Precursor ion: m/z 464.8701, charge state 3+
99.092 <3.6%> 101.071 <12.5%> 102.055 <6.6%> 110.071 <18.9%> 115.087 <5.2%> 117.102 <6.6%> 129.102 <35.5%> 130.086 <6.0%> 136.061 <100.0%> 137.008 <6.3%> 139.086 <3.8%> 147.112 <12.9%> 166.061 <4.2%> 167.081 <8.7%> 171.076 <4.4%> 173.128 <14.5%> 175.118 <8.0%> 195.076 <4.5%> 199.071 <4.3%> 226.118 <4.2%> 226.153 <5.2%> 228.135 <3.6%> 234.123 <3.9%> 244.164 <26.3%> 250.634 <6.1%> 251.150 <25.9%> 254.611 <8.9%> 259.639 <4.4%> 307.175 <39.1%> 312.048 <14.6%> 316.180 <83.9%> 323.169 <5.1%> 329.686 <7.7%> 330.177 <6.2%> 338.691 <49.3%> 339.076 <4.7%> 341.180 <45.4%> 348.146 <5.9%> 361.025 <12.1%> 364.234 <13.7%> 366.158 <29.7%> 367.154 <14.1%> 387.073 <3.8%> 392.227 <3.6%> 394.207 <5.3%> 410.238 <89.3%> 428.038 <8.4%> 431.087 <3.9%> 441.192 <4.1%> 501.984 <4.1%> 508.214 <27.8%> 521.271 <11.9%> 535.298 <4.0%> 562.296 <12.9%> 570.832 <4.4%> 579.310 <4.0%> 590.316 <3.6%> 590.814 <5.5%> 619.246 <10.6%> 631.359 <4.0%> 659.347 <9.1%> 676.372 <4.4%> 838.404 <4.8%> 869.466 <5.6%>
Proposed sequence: LHLES[+79.9663]PQPS[+79.9663]PK (prob. 99%)
Modifications: phosphorylation on S5 and phosphorylation on S9 | Formula: C55H91N15O23P2 | Calculated mass: 1391.5887 Da | Error: -0.2 ppm | Intensity explained: 37% | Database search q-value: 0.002 | Species: Rattus norvegicus | Observed mass: 1391.588 Da
Fragment assignments: 101.071 (Imm-Q), 102.055 (Imm-E), 110.071 (Imm-H), 129.102 (y1-H2O), 130.086 (y1-NH3), 147.112 (y1), 226.153 (y2-H2O), 244.164 (y2), 251.150 (b2), 254.611 (y4++), 323.169 (internal PQP), 330.177 (b6-H3PO4++), 364.234 (b3), 394.207 (b7-H3PO4++), 410.238 (y4-H3PO4), 508.214 (y4), 562.296 (b5-H3PO4), 619.246 (y5-NH3), 659.347 (b6-H3PO4)

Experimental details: Species listed for the study: Macaca mulatta and Rattus norvegicus. Proteolytic enzyme: trypsin. Instrument = Q Exactive.